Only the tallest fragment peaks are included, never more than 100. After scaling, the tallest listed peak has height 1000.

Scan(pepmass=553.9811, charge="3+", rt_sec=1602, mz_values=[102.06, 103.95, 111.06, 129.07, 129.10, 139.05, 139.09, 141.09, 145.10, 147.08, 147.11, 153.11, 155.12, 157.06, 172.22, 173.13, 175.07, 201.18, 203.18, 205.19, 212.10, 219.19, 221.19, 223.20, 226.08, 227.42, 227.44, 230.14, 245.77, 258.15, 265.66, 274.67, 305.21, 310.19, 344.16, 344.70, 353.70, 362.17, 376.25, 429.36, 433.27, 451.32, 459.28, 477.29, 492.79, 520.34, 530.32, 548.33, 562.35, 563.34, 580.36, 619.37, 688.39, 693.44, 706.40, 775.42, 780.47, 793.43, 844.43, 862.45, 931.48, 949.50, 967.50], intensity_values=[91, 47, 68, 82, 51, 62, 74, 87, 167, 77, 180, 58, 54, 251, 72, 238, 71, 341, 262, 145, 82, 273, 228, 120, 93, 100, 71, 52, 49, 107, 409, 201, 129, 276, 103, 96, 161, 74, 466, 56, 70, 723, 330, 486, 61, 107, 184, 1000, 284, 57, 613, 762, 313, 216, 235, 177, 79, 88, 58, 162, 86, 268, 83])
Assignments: [(102.06, "imm(E)"), (305.21, "intact tag"), (451.32, "y1+"), (520.34, "a3+"), (530.32, "b3-H2O+"), (548.33, "b3+"), (619.37, "b4+"), (688.39, "b5-H2O+"), (706.40, "b5+"), (775.42, "b6-H2O+"), (780.47, "y4+"), (793.43, "b6+"), (862.45, "b7-H2O+")]
Best hit: [iTRAQ8plex]-SVGASSSEISK[iTRAQ8plex]
Match confidence: 0.99
Modified residues: an iTRAQ 8-plex tag on the N-terminus and an iTRAQ 8-plex tag on K11
Theoretical neutral mass: 1658.9300 Da
Share of listed intensity explained: 34%
Species: Capra hircus
Observed mass: 1658.921 Da

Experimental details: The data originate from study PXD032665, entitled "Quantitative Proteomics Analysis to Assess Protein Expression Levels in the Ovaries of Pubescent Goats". Organism of origin: Capra hircus. Recorded for this sample: strain: Anhui white goat; material: ovary; itraq mix: prepubertal and pubertal ovaries. Protease for the digest: trypsin. Acquisition was done on Q Exactive HF.